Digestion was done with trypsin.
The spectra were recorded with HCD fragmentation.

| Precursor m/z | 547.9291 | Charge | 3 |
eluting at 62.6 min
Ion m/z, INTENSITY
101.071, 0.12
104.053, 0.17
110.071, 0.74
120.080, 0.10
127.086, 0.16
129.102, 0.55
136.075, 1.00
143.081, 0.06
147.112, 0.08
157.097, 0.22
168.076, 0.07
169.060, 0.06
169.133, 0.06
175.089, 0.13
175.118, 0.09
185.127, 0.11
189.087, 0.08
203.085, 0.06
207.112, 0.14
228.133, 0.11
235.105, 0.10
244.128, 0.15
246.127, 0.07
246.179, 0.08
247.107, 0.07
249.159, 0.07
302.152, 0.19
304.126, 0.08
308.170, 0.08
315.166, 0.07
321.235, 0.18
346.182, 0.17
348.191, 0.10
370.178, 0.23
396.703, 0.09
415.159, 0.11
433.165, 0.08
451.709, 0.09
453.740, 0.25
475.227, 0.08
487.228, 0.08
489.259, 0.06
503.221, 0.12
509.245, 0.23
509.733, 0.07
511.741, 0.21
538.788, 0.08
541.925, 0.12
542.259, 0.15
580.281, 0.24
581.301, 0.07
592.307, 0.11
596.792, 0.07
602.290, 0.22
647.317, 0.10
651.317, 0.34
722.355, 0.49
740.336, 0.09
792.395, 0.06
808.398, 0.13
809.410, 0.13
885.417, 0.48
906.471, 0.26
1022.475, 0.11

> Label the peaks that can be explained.
y1 +R (175.118), y3 +GN (346.182), y4 +Y (509.245), y5 +A (580.281), y6 +A (651.317), y7 +A (722.355), y8 +Y (885.417), y9 +H (1022.475), y9^2 (511.741), y11^2 +AV (596.792), y12^2 +T (647.317), b2-H2O (168.076), b2-NH3 (169.060), b4-NH3 (433.165), b5-H2O (503.221), b6-H2O (602.290), b7-NH3 (740.336), b7-H2O^2 (370.178), b8-H2O^2 (451.709), b9-H2O^2 (487.228), a1 (101.071), parent-H2O^3 (541.925), internal-AA (143.081), internal-YA-CO (207.112), internal-YA (235.105), internal-AVH (308.170), imm(H) (110.071), imm(Y) (136.075), parent-H2O^3 isotope (542.259)

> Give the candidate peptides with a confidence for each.
QGYTAVHYAAAYGNR, probability 99%

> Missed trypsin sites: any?
Zero missed sites.

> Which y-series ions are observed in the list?
y1, y3, y4, y5, y6, y7, y8, y9, y11 and y12.

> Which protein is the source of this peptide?
Serine/threonine-protein phosphatase 6 regulatory ankyrin repeat subunit C (ANKRD52, Q8NB46), residues 549 to 563.

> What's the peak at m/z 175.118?
The signal at m/z 175.118 corresponds to y1, namely the last residue (R), charge 1+.